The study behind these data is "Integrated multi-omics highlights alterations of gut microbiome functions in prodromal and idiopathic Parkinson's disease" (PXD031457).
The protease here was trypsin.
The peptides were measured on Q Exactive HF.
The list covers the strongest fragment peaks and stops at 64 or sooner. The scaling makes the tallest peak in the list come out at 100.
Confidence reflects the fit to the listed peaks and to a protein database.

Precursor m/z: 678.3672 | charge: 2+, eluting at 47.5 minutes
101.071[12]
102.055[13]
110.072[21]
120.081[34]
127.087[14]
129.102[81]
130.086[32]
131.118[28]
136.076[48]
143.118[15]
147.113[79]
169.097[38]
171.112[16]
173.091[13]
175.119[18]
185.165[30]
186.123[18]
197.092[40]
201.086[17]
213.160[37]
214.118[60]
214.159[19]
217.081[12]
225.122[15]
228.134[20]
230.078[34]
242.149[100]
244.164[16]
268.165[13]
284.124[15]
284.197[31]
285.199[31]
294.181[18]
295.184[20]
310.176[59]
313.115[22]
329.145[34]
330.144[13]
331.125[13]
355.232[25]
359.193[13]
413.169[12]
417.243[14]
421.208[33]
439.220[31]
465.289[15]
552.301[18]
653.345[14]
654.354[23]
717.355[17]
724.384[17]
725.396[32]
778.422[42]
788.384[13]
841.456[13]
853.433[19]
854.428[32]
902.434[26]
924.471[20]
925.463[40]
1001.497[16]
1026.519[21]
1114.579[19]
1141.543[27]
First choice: IQLVNAGQDAAQK, probability 99%
Modified residues: none; Elemental formula: C57H98N18O20; Theoretical neutral mass: 1354.7205 Da; Mass error: -0.5 ppm; Bond coverage: 7 of 12; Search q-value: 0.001; Observed mass: 1354.720 Da
Peak identities: 147.113 = y_1 +K; 417.243 = y_4 +AAQ; 717.355 = y_7 +GQD; 788.384 = y_8 +A; 902.434 = y_9 +N; 1001.497 = y_10 +V; 1114.579 = y_11 +L; 242.149 = b_2 +IQ; 355.232 = b_3 +L; 129.102 = y_1-H2O; 130.086 = y_1-NH3; 225.122 = b_2-NH3; 214.159 = a_2; 101.071 = imm(Q)